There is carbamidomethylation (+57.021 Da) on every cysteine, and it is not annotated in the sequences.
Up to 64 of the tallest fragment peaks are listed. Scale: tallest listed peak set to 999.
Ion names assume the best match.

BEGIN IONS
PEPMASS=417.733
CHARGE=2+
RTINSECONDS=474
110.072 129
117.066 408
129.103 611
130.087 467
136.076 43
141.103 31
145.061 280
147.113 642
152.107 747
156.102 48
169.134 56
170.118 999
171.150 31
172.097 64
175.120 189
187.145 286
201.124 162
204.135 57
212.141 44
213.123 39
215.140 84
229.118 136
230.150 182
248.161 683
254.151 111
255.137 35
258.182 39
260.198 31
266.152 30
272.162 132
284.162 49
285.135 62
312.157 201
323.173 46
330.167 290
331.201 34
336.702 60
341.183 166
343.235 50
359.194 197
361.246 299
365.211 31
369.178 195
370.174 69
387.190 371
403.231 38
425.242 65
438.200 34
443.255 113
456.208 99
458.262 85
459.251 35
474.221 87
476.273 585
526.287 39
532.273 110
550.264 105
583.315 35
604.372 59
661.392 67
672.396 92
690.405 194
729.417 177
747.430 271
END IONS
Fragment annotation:
147.113 → y1+ +K
248.161 → y2+ +T
361.246 → y3+ +L
476.273 → y4+ +D
690.405 → y5+ +K[hydroxyisobutyryl]
747.430 → y6+ +G
145.061 → b2+ +SG
359.194 → b3+ +K[hydroxyisobutyryl]
474.221 → b4+ +D
129.103 → y1-H2O+
130.087 → y1-NH3+
230.150 → y2-H2O+
343.235 → y3-H2O+
458.262 → y4-H2O+
459.251 → y4-NH3+
672.396 → y5-H2O+
336.702 → y5-H2O++
729.417 → y6-H2O+
365.211 → y6-H2O++
341.183 → b3-H2O+
456.208 → b4-H2O+
117.066 → a2+
331.201 → a3+
187.145 → internal LT-CO
201.124 → internal DL-CO
215.140 → internal LT
229.118 → internal DL
272.162 → internal GK[hydroxyisobutyryl]
330.167 → internal K[hydroxyisobutyryl]D
387.190 → internal GK[hydroxyisobutyryl]D
443.255 → internal K[hydroxyisobutyryl]DL
Candidate sequences:
* SGK[hydroxyisobutyryl]DLTK [90%]
PTMs: hydroxyisobutyrylation on K3
Calculated monoisotopic mass: 833.4494 Da
Share of listed intensity explained: 65%
Backbone bonds with an ion: 6 of 6
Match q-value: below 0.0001
Precursor neutral mass: 833.451 Da

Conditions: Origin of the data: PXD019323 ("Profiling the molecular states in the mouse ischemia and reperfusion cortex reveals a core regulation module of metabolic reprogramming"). The origin of the sample is Mus musculus. Proteolytic enzyme: trypsin. The instrument was Q Exactive Plus, and the fragmentation method was HCD.